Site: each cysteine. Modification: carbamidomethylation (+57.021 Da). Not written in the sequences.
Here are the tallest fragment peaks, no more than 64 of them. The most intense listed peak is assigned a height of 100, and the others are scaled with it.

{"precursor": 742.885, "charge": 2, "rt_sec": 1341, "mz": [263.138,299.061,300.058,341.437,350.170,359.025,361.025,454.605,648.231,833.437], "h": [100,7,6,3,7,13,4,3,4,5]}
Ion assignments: 263.138 is y2; 350.170 is y3
Candidates, best first: {"TVKVEDLTFTSPF with an M+1 precursor": "60%"}
Observed mass: 1483.755 Da (M+1 peak)

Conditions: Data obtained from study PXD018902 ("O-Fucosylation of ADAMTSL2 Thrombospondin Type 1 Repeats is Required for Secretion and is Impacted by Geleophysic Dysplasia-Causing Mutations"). Derived from Mus musculus. The study maps glycan modifications on the thrombospondin type 1 repeats of ADAMTSL2, including O-fucosylation, glucose-fucose elongation, C-mannosylation and N-glycosylation. Recombinant mouse ADAMTSL2 (wild type or the geleophysic dysplasia mutant S641L) was expressed in HEK293T cells, purified and digested with trypsin or chymotrypsin for glycopeptide mass spectrometry. Recorded for this sample: strain: HEK293T (expression host); material: purified recombinant ADAMTSL2-Myc-6xHis protein. The peptides come from proteins digested with chymotrypsin. MS2 spectra: HCD, acquired on Q Exactive.